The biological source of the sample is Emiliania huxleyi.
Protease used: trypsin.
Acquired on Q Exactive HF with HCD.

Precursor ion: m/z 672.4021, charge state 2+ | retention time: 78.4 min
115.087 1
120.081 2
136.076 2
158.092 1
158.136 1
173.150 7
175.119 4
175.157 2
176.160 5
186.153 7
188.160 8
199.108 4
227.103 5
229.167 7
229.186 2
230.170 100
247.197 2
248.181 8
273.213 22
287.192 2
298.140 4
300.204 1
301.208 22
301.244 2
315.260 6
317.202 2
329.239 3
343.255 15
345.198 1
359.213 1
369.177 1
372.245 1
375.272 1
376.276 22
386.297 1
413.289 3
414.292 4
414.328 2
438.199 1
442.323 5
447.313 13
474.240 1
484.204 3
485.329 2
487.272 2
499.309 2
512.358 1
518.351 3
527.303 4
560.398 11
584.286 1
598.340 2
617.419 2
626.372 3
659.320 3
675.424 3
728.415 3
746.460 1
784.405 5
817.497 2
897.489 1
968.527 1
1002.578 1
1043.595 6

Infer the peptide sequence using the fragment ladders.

The 2+ precursor at m/z 672.4021 corresponds to a neutral mass of 1342.790 Da.

y ions in order from the C-terminus, measured from water plus a proton (19.018):
y1 376.276: +357.258 = K(+229.16)
y2 447.313: +71.037 = A
y3 560.398: +113.085 = L/I
y4 675.424: +115.026 = D
y5 746.460: +71.036 = A
y6 817.497: +71.037 = A
y8 1043.595: +226.098 = a gap that could be E + P
The whole peptide (MH+) lies 300.20 above the last y ion, matching A with the terminal +229.16

From a start of one proton (1.007), the b ions read from the N-terminal end:
b1 301.208: +300.201 = A with the terminal +229.16
b3 527.303: +226.095 = a gap that could be E + P
b4 598.340: +71.037 = A
b? 784.405: +186.065 = a gap that could be W, or A + D, or E + G
b? 897.489: +113.084 = L/I
b? 968.527: +71.038 = A
From the final b ion to the whole peptide (MH+ minus water): 357.26 = K(+229.16)

Putting the steps together: (tmt)-A[226.095 Da]AADLAK(tmt). This is not a full sequence. L stands for leucine or isoleucine, which have the same mass.

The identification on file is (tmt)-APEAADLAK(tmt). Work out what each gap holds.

- PE: calculated 226.095, observed 226.095
The whole peptide comes to 1342.786 Da, against 1342.790 measured.

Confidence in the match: confident
Matched peaks: y1 376.276; y2 447.313; y3 560.398; y4 675.424; y5 746.460; y6 817.497; y8 1043.595; b1 301.208; b3 527.303; b4 598.340; b6 784.405; b7 897.489; b8 968.527; a1 273.213; a3 499.309; int(PEA) 298.140; int(PEAA) 369.177; int(PEAAD) 484.204; whole tag 230.170